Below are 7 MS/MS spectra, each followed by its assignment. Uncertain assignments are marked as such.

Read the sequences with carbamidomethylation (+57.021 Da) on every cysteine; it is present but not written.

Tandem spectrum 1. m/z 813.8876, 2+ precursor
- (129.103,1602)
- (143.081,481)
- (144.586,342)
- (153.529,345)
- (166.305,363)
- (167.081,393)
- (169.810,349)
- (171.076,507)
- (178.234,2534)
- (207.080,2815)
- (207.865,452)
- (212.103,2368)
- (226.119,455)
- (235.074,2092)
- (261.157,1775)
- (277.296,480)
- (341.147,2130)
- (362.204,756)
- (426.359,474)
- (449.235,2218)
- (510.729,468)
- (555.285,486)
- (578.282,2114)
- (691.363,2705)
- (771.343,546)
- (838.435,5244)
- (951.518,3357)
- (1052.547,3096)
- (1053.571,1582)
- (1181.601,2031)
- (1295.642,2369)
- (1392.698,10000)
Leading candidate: M(+15.99)SPNETLFLESTNK
ID confidence: very high, 99%
Molecular formula: C69H111N17O26S
Peak annotations: y1-H2O 129.103; b2-CH4SO 171.076; a2 207.080; int PN 212.103; b2 235.074; y2 261.157; int PNE 341.147; y3 362.204; y4 449.235; y5 578.282; y6 691.363; b7-H2O 771.343; y7 838.435; y8 951.518; y9 1052.547; y10 1181.601; y11 1295.642; y12 1392.698

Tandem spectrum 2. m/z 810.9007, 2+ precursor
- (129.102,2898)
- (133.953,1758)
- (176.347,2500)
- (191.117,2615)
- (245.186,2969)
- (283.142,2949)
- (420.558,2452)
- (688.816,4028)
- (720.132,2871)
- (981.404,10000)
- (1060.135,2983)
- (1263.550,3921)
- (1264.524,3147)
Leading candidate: AFKENM(+15.99)EDPANIIL
ID confidence: low, 60%
Peak annotations: a2 191.117; y2 245.186; int PAN 283.142; b12++ 688.816; b8 981.404; b11 1263.550

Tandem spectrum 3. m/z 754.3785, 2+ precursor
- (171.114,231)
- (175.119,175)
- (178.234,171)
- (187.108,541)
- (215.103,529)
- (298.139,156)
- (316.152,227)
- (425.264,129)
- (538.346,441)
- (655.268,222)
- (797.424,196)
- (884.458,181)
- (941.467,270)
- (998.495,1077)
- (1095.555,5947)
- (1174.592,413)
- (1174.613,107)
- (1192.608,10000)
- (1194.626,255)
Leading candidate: DVTPPGGSGSDLHLR
ID confidence: very high, 99%
Molecular formula: C63H102N20O23
Peak annotations: y1 175.119; a2 187.108; b2 215.103; b3-H2O 298.139; b3 316.152; y3 425.264; y4 538.346; y7 797.424; y8 884.458; y9 941.467; y10 998.495; y11 1095.555; y12-H2O 1174.592; y12 1192.608

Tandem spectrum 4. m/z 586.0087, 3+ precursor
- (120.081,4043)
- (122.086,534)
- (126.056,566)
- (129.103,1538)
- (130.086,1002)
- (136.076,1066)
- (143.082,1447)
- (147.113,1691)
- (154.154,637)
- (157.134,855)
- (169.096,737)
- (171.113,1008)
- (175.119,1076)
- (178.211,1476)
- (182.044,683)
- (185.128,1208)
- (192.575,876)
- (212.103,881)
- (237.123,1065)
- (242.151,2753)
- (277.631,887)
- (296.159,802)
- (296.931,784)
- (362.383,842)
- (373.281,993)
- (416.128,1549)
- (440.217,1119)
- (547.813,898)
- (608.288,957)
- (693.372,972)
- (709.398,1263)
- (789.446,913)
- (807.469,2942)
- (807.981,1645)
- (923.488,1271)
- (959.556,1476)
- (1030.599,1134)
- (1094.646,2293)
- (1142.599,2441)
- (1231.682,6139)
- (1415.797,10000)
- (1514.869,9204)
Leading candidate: AAVVALHHEQLVDLLK
ID confidence: high, 90%
Molecular formula: C80H134N22O22
Peak annotations: y1-H2O 129.103; y1-NH3 130.086; b2 143.082; y1 147.113; int AL-CO 157.134; int AV 171.113; int AL 185.128; b3 242.151; y3 373.281; y9++ 547.813; y14++ 807.469; y10 1231.682; y12 1415.797; y13 1514.869

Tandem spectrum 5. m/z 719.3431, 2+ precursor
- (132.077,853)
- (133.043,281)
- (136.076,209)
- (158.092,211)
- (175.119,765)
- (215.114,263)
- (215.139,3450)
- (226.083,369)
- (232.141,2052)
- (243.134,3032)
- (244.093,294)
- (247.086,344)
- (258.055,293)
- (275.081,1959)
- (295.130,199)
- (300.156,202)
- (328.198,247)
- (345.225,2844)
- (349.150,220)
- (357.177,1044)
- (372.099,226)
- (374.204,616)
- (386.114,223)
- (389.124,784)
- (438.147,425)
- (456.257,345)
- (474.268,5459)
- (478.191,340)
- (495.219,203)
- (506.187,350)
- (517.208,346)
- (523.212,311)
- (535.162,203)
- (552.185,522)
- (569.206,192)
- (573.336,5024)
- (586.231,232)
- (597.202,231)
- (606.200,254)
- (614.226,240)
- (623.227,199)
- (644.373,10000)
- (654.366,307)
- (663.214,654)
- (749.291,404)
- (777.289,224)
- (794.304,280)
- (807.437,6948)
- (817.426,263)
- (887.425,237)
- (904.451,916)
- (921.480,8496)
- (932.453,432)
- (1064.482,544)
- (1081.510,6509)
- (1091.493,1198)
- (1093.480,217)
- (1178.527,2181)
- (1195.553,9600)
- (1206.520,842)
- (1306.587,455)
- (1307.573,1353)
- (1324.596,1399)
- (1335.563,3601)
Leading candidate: LENCNYAVELGR
ID confidence: very high, 99%
Molecular formula: C60H96N18O21S
Peak annotations: Imm-C(cam) 133.043; Imm-Y 136.076; y1-NH3 158.092; y1 175.119; y2-NH3 215.114; a2 215.139; int EN-H2O 226.083; y2 232.141; b2 243.134; int EN 244.093; int NC-CO 247.086; int NC 275.081; int AVE 300.156; y3-NH3 328.198; y3 345.225; int NYA 349.150; b3 357.177; int NCN 389.124; int CNY 438.147; y4-H2O 456.257; y4 474.268; b4 517.208; int NCNY 552.185; y5 573.336; b5-NH3 614.226; y6 644.373; b6-NH3 777.289; y7 807.437; y8-NH3 904.451; y8 921.480; y9-NH3 1064.482; y9 1081.510; y10-NH3 1178.527; y10 1195.553; y11-H2O 1306.587; y11-NH3 1307.573; y11 1324.596

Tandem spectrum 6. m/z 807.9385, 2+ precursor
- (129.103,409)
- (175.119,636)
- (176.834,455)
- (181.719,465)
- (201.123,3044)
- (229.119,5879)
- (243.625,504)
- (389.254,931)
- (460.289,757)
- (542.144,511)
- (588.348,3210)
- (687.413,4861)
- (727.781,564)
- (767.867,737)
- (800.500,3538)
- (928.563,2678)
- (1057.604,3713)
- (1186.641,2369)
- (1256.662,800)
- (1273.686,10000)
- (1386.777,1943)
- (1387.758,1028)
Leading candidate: VEISEEQLVQATLR
ID confidence: very high, 99%
Molecular formula: C69H119N19O25
Peak annotations: y1 175.119; a2 201.123; b2 229.119; y3 389.254; y4 460.289; y5 588.348; y6 687.413; y7 800.500; y8 928.563; y9 1057.604; y10 1186.641; y11-NH3 1256.662; y11 1273.686; y12 1386.777

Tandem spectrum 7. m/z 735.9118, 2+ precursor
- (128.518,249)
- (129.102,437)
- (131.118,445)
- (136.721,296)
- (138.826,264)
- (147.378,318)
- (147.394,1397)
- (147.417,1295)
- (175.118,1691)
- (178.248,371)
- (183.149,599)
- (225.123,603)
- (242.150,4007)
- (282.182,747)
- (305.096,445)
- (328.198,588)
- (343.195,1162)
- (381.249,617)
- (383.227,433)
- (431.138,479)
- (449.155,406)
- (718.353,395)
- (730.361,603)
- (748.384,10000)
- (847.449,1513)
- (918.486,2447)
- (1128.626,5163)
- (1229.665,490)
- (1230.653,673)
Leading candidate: IQTPIAVPTSTTNK
ID confidence: high, 90%
Molecular formula: C64H111N17O22
Peak annotations: y1-H2O 129.102; b2-NH3 225.123; b2 242.150; int PIA 282.182; b3 343.195; int PIAV 381.249; int TPIA 383.227; y7-H2O 730.361; y7 748.384; y8 847.449; y9 918.486; y11 1128.626; y12 1229.665

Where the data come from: Species in the dataset: Spodoptera frugiperda and Trichoplusia ni. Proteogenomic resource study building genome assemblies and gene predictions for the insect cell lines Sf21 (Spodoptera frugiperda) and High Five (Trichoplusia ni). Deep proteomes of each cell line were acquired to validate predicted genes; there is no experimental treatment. Proteolysis: trypsin. Fragment peaks have been charge-reduced to 1+ wherever their charge could be determined.